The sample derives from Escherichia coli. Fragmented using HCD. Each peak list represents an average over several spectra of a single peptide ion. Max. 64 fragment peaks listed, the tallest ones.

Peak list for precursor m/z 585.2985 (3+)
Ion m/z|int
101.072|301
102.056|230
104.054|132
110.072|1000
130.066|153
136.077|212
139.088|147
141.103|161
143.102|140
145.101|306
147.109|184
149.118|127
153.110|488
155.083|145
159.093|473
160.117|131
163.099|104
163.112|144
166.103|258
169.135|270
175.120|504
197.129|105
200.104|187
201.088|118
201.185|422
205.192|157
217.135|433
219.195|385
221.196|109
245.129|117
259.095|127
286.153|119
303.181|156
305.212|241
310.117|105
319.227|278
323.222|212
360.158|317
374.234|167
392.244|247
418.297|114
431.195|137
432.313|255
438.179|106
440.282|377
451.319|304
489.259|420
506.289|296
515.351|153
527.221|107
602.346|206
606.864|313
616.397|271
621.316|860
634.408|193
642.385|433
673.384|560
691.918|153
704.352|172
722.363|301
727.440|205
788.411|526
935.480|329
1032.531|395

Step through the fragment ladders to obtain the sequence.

A neutral mass of 1752.874 Da follows from the precursor at m/z 585.2985 with charge 3+.

y series, reading in from the C-terminus, initial value water plus a proton (19.018):
y1 175.120: +156.102 = R
y2 303.181: +128.061 = Q
y3 489.259: +186.078 = W
y4 602.346: +113.087 = L/I
y5 673.384: +71.038 = A
y6 788.411: +115.027 = D
y7 935.480: +147.069 = F
y8 1032.531: +97.051 = P
From the last y ion to the intact peptide (MH+): 721.35 = a gap of unknown composition

b series (read from the N-terminus; start 1.007, a proton):
b1 392.244: +391.237 = S with the terminal +304.21
b2 506.289: +114.045 = N
b3 621.316: +115.027 = D
b4 722.363: +101.047 = T

The peptide comes out as [iTRAQ8plex]-SNDTPFDALWQR, calculated mass 1752.874 Da. Note that the steps do not separate L from I.

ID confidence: very high
Marked peaks: 175.120 -> y1 | 303.181 -> y2 | 489.259 -> y3 | 245.129 -> y3++ | 602.346 -> y4 | 673.384 -> y5 | 788.411 -> y6 | 935.480 -> y7 | 1032.531 -> y8 | 392.244 -> b1 | 506.289 -> b2 | 621.316 -> b3 | 722.363 -> b4 | 286.153 -> y2-NH3 | 704.352 -> b4-H2O | 360.158 -> int(PFD) | 431.195 -> int(PFDA) | 101.072 -> imm(Q) | 159.093 -> imm(W) | 305.212 -> tag ion